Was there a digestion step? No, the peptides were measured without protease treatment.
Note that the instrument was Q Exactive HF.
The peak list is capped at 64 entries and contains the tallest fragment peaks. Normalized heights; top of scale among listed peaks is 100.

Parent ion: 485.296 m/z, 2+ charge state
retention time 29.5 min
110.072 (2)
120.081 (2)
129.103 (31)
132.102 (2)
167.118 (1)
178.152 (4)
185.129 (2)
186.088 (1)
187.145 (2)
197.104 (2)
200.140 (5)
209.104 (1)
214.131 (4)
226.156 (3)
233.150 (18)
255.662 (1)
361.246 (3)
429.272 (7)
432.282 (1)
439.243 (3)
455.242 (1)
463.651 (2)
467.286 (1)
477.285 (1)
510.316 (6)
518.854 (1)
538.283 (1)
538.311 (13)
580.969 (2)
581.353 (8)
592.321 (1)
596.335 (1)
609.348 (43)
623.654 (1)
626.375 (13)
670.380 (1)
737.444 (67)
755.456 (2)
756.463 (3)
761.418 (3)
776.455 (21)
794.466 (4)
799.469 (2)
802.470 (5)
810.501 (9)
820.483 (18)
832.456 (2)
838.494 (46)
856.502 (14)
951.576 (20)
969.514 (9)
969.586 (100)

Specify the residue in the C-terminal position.
L/I, leucine or isoleucine.

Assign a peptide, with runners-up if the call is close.
1. GRPQVAKTL, probability 99%

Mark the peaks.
[(132.102, "y1"), (233.150, "y2"), (361.246, "y3"), (432.282, "y4"), (756.463, "y7"), (214.131, "b2"), (439.243, "b4"), (538.311, "b5"), (609.348, "b6"), (737.444, "b7"), (838.494, "b8"), (197.104, "b2-NH3"), (592.321, "b6-NH3"), (820.483, "b8-H2O"), (510.316, "a5"), (581.353, "a6"), (810.501, "a8"), (969.586, "p"), (200.140, "int. AK")]

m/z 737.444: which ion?
The m/z 737.444 peak is b7, meaning the first 7 residues (GRPQVAK), charge 1+.

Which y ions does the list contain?
y1, y2, y3, y4 and y7.

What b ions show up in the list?
b2, b4, b5, b6, b7 and b8.

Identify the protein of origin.
E3 ubiquitin-protein ligase HECTD1 (HECTD1, Q9ULT8), residues 438 to 446.